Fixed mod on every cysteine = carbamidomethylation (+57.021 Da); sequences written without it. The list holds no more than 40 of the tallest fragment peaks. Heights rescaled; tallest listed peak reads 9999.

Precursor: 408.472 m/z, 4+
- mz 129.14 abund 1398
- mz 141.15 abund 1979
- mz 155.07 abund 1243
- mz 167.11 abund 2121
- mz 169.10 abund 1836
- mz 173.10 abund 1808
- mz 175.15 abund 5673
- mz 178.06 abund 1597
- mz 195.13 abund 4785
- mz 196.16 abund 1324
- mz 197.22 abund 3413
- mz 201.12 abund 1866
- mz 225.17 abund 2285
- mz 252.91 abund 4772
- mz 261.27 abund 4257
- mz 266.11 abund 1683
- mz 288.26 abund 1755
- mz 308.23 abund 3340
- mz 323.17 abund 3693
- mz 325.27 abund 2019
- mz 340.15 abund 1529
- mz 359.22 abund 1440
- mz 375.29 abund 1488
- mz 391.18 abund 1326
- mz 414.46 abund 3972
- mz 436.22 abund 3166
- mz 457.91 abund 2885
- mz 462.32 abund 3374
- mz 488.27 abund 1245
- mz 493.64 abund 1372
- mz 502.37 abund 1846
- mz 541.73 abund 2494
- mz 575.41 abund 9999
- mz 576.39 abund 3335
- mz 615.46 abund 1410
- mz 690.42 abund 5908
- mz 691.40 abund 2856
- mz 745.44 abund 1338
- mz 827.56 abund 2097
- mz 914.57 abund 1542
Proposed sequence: LGHQIPASHDLSSLR (prob. 99%)
Calculated mass: 1629.8587 Da
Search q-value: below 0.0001
Protein: Acetyl-coenzyme A synthetase (acsA, A0R5G1)
Identified fragments: y1 (175.15), y2 (288.26), y3 (375.29), y4 (462.32), y5 (575.41), y6 (690.42), y7 (827.56), y7^2 (414.46), y8 (914.57), y8^2 (457.91), y9^2 (493.64), y10^2 (541.73), b3 (308.23), b4 (436.22), b7^2 (359.22), y5+i (576.39), y6+i (691.40)

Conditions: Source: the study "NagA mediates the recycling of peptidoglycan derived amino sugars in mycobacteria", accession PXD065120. Sample from Mycolicibacterium smegmatis. Recorded for this sample: material: whole cells; medium: Middlebrook 7H9; time: mid-exponential phase (OD600 0.8); genotype: wild type. Digest: trypsin. Analysis was carried out on Orbitrap Fusion. Fragment masses are of low resolution, good to about 0.5 m/z.